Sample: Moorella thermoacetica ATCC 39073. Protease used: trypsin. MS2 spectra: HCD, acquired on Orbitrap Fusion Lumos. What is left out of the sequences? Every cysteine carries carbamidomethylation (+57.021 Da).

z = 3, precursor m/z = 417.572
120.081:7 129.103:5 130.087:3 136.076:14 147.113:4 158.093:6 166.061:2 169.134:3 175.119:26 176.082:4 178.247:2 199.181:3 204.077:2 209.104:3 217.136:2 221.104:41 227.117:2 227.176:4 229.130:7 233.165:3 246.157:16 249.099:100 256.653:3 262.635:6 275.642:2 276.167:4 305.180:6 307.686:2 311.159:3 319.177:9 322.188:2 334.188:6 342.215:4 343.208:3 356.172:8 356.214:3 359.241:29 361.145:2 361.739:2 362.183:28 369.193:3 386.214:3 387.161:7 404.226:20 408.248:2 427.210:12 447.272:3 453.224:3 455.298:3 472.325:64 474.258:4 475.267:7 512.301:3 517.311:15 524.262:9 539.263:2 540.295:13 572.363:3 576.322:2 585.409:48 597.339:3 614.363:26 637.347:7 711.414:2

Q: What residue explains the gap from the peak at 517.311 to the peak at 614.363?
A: The residue matching the gap of 97.052 is proline (P), residue mass 97.053.

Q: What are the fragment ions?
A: 175.119 [y1] | 276.167 [y2] | 404.226 [y3] | 517.311 [y4] | 614.363 [y5] | 307.686 [y5^2] | 711.414 [y6] | 356.214 [y6^2] | 356.172 [b3] | 427.210 [b4] | 540.295 [b5] | 637.347 [b6] | 319.177 [b6^2] | 158.093 [y1-17] | 386.214 [y3-18] | 597.339 [y5-17] | 512.301 [a5] | 322.188 [HAL internal] | 120.081 [imm(F)]

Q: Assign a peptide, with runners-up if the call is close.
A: AFHALPPLQTR, probability 0.99

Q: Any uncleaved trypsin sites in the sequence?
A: Missed sites: 0.

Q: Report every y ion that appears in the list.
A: y1, y2, y3, y4, y5 and y6.

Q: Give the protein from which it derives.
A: DNA polymerase I (polA, Q2RHE8), residues 20 to 30 (not unique: other genes encoding it, 2).

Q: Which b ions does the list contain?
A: b3, b4, b5 and b6.